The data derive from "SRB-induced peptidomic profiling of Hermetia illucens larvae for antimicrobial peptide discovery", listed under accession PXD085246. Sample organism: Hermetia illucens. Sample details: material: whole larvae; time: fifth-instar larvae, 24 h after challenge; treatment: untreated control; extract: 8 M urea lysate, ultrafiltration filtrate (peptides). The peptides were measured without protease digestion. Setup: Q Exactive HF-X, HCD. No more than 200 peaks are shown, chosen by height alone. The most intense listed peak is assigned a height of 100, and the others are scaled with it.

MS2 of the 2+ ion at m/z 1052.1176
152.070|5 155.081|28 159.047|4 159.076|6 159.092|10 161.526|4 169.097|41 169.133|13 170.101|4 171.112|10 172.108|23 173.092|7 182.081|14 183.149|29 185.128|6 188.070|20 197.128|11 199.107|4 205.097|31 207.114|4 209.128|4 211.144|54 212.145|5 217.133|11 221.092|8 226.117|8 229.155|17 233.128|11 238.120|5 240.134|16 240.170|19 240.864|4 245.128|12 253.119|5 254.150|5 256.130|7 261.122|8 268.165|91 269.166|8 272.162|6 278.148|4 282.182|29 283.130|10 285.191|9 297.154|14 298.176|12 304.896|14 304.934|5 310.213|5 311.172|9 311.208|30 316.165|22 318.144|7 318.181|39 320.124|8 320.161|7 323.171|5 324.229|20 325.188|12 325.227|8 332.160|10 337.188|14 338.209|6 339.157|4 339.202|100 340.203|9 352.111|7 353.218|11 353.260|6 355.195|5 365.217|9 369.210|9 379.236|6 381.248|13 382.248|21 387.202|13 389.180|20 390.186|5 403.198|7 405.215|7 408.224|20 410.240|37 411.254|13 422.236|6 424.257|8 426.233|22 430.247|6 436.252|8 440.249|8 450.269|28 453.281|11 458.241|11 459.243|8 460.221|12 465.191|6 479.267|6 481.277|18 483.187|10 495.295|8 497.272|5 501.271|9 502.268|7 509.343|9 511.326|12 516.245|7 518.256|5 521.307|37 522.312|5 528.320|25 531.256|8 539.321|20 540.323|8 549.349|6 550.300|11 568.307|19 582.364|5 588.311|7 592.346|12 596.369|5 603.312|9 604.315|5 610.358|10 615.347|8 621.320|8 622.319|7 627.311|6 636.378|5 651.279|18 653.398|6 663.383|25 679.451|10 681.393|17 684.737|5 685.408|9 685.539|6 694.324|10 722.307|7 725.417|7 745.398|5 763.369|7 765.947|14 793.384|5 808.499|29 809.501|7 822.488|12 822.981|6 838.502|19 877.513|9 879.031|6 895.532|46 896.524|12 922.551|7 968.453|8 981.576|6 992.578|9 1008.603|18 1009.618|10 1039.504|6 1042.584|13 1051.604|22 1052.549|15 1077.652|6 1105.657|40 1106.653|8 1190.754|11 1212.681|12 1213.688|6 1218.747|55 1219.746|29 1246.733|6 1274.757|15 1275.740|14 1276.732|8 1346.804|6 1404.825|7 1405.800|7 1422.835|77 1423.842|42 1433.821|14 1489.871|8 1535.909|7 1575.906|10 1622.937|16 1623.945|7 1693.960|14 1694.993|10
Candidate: AAPGLASLPLGLKGLESPLLW
Certainty: 98%
Alternative assignments: none in contention
Molecular formula: C100H163N23O26
Share of listed intensity explained: 40%
Protein's organism: Hermetia illucens
Neutral mass: 2102.221 Da
Stretches of unproven order: A1-P3, G11-L12, K13-G14, L15-E16, P18-L19
Fragment annotation: 159.092 -> imm. W, 205.097 -> y1, 226.117 -> internal-APG, 240.134 -> b3, 254.150 -> internal-LAS-18, 268.165 -> internal-PGL, 269.166 -> internal-PGL M+1, 272.162 -> internal-LAS, 297.154 -> b4, 298.176 -> internal-SLP, 318.181 -> y2, 324.229 -> internal-LPL, 339.202 -> internal-APGL, 340.203 -> internal-APGL M+1, 369.210 -> internal-ASLP, 381.248 -> internal-LPLG, 410.240 -> b5, 426.233 -> internal-PGLAS, 453.281 -> a6, 481.277 -> b6, 509.343 -> internal-PLGLK, 528.320 -> y4, 539.321 -> internal-PGLASL, 540.323 -> internal-PGLASL M+1, 550.300 -> b7-18, 568.307 -> b7, 615.347 -> y5, 653.398 -> a8, 663.383 -> y12(2+), 681.393 -> b8, 838.502 -> y16-18(2+), 895.532 -> y17-17(2+), 1042.584 -> y9, 1212.681 -> y11, 1213.688 -> y11 M+1, 1218.747 -> a14, 1219.746 -> a14 M+1, 1246.733 -> b14, 1404.825 -> y13-18, 1405.800 -> y13-17, 1422.835 -> y13, 1423.842 -> y13 M+1, 1535.909 -> y14, 1575.906 -> b17, 1622.937 -> y15, 1623.945 -> y15 M+1, 1693.960 -> y16